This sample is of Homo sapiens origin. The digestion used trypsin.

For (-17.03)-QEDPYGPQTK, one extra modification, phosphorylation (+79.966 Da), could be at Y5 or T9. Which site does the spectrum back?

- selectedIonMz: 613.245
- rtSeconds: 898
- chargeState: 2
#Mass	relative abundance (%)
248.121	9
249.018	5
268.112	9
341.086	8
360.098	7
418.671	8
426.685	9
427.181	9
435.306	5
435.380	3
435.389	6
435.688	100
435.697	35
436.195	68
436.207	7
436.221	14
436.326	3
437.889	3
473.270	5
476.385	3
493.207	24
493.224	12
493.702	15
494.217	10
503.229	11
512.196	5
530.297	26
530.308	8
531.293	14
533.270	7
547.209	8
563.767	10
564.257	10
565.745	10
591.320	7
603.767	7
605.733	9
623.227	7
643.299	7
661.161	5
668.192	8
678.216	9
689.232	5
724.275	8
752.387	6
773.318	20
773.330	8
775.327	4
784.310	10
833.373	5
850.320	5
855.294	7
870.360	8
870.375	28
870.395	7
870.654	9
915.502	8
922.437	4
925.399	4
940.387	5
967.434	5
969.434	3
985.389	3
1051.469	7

Assigned site Y5: (-17.03)-QEDPY(+79.97)GPQTK. Y5 accounts for y4 at 473.270 and y5 at 530.297, which T9 cannot do.

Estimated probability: 0.99
Labelled peaks:
435.688 y7^2
870.375 y7
530.297 y5
493.207 y8^2
773.318 y6
564.257 precursor-H3PO4^2
427.181 y7-NH3^2
426.685 y7-H2O^2
473.270 y4
985.389 y8